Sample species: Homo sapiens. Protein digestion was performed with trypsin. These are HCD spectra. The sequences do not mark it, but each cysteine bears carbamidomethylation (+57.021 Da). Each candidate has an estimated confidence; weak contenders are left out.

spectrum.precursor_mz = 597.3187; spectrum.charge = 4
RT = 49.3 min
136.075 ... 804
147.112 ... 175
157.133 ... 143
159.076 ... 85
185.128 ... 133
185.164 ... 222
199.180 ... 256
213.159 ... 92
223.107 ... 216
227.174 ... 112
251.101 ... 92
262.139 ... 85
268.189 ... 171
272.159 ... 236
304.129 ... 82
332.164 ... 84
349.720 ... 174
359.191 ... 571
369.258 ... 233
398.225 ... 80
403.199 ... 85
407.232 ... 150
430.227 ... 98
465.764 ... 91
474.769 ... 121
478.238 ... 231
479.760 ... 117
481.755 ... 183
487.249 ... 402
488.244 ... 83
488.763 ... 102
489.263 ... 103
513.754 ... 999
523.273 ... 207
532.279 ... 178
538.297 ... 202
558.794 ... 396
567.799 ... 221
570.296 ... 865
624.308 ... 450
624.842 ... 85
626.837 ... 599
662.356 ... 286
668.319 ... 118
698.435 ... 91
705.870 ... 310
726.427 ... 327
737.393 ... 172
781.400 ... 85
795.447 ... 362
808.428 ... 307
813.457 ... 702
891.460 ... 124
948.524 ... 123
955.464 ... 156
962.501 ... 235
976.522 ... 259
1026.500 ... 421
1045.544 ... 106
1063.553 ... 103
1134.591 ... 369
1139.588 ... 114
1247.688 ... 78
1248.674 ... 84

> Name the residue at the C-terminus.
K (lysine).

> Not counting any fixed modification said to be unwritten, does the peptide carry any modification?
Yes. Modification(s): oxidation on M14.

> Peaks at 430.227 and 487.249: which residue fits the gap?
For a gap of 57.022, the match is glycine (G), with residue mass 57.021.

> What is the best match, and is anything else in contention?
#1 LVRPPYSYSALIAM[Oxidation]AIHGAPDK 99%

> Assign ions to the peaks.
mz,ion
136.075,Y immonium
147.112,y1
157.133,internal AL-28
159.076,internal SA
185.128,internal AL
185.164,a2
199.180,internal LI-28
213.159,b2
223.107,internal YS-28
227.174,internal LI
251.101,internal YS
262.139,y2
272.159,internal SAL
332.164,internal IAM[Oxidation]
359.191,y3
369.258,b3
398.225,b7-18(2+)
403.199,internal IAM[Oxidation]A
407.232,b7(2+)
430.227,y4
478.238,y9(2+)
479.760,b8-18(2+)
481.755,y10-64(2+)
487.249,y5
488.763,b8(2+)
489.263,b8(2+)+i
513.754,y10(2+)
523.273,b9-18(2+)
532.279,b9(2+)
538.297,y11-64(2+)
558.794,b10-18(2+)
567.799,b10(2+)
570.296,y11(2+)
624.308,y6
626.837,y12(2+)
662.356,y13(2+)
698.435,a6
705.870,y14(2+)
726.427,b6
737.393,y7
781.400,b14-17(2+)
795.447,b7-18
808.428,y8
813.457,b7
891.460,y9-64
948.524,a8
955.464,y9
962.501,y10-64
976.522,b8
1026.500,y10
1045.544,b9-18
1063.553,b9
1134.591,b10
1139.588,y11

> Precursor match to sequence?
The error is -2.4 ppm, given a calculated m/z of 597.3201.